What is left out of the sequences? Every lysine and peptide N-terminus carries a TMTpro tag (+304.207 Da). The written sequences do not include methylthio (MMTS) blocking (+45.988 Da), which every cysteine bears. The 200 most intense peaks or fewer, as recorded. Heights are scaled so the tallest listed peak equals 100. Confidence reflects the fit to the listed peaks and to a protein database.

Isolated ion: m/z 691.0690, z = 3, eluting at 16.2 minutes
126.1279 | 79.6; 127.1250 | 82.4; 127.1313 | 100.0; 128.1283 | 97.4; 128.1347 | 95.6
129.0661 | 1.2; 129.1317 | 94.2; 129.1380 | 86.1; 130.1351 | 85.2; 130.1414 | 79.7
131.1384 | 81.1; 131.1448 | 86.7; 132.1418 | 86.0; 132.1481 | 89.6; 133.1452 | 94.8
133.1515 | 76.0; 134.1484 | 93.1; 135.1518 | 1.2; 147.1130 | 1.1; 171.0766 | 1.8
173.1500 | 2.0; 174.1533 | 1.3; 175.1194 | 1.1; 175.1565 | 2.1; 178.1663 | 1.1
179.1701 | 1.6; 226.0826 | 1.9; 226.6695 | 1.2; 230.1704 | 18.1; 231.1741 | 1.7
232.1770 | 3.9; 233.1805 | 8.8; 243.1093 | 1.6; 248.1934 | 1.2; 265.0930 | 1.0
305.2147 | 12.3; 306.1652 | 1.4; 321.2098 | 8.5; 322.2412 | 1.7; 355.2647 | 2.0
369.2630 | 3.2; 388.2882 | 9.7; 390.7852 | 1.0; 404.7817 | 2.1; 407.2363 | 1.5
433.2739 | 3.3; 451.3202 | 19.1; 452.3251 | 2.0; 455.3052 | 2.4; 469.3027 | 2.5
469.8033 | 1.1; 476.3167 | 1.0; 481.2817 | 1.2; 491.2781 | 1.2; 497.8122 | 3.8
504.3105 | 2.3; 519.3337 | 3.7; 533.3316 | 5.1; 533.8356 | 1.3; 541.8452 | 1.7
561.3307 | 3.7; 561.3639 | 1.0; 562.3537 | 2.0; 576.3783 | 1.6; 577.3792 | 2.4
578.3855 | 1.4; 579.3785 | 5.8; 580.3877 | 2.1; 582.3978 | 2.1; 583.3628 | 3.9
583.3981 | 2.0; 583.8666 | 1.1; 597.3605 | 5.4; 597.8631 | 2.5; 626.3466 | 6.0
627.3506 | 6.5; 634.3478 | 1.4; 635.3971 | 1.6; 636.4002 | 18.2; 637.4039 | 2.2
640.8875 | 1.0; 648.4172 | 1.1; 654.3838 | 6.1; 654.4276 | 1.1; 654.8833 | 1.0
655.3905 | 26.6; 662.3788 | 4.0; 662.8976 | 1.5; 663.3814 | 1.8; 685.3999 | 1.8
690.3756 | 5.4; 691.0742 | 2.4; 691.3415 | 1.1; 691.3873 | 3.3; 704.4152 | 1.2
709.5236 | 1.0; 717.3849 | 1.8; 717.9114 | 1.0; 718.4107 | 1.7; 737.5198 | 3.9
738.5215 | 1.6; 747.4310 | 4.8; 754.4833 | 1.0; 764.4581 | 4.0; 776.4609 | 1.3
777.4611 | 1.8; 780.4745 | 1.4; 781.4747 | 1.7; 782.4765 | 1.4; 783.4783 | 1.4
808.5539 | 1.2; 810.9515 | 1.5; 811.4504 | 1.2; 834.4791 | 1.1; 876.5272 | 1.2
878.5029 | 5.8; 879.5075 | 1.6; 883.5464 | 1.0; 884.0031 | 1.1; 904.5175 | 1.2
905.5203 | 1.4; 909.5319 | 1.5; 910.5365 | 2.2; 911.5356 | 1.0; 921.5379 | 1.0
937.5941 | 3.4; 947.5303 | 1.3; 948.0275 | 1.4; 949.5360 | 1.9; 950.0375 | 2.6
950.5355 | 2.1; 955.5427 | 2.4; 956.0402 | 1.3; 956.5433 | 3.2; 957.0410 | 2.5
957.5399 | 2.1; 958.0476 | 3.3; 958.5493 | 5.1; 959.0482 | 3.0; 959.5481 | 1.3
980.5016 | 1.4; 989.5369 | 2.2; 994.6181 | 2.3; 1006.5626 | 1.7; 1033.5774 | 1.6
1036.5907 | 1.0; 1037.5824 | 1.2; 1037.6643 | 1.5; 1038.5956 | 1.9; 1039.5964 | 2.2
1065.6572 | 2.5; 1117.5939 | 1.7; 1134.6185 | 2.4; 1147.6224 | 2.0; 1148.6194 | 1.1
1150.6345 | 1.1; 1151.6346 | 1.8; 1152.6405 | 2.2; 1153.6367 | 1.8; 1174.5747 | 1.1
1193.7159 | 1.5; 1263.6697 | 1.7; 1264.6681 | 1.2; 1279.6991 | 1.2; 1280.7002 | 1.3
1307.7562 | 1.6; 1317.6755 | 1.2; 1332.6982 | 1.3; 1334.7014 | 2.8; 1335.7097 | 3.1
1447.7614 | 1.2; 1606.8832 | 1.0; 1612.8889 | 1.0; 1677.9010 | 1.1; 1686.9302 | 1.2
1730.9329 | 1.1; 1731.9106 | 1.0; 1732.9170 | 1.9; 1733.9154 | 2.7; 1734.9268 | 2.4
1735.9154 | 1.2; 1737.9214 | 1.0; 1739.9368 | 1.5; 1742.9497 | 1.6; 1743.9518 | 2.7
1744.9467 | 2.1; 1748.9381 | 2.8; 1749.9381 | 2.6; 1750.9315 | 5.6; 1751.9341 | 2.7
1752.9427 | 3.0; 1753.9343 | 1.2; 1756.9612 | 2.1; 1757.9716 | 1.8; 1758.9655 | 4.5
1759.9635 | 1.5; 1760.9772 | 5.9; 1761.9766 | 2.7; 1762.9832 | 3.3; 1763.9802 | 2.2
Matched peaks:
y1+	451.3202
y2+	579.3785
y3+	636.4002
y4+	764.4581
y5+	878.5029
y6+	1006.5626
y8+	1134.6185
y9+	1263.6697
y10+	1334.7014
b1+	737.5198
b1++	369.2630
b2+	808.5539
b2++	404.7817
b3+	937.5941
b3++	469.3027
b4+	994.6181
b4++	497.8122
b5+	1065.6572
b5++	533.3316
b6+	1193.7159
b6++	597.3605
b7+	1307.7562
b7++	654.3838
b8++	718.4107
b10++	810.9515
y2-NH3+	562.3537
y4-NH3+	747.4310
y6-NH3+	989.5369
y8-NH3+	1117.5939
y10-NH3+	1317.6755
a1+	709.5236
a5+	1037.6643
precursor-NH3+++	685.3999
precursor+++	691.0742
intact tag	305.2147
reporter ion	126.1279
reporter ion	127.1250
reporter ion	127.1313
reporter ion	128.1283
reporter ion	128.1347
reporter ion	129.1317
reporter ion	129.1380
reporter ion	130.1351
reporter ion	130.1414
reporter ion	131.1384
reporter ion	131.1448
reporter ion	132.1418
reporter ion	132.1481
reporter ion	133.1452
reporter ion	133.1515
reporter ion	134.1484
reporter ion	135.1518
y1+ 13C	452.3251
b3++ 13C	469.8033
b5++ 13C	533.8356
b6++ 13C	597.8631
y3+ 13C	637.4039
b7++ 13C	654.8833
b1+ 13C	738.5215
b10++ 13C	811.4504
y5+ 13C	879.5075
y9+ 13C	1264.6681
y10+ 13C	1335.7097
Suggested sequence: KAEGAQNQGQK
ID confidence: secure
Chemical formula: C70[13C]21H154N20[15N]6O27
Bond coverage: 10 of 10
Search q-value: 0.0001
From protein: Ribosome-binding protein 1 (RRBP1, Q9P2E9)
Protein positions: 501-511
Species: Homo sapiens
Order not shown by the fragments: none

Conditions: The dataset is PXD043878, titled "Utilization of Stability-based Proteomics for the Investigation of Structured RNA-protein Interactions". The material is from Homo sapiens. Proteolysis was carried out with trypsin. Which instrument and fragmentation? Orbitrap Exploris 480 and HCD.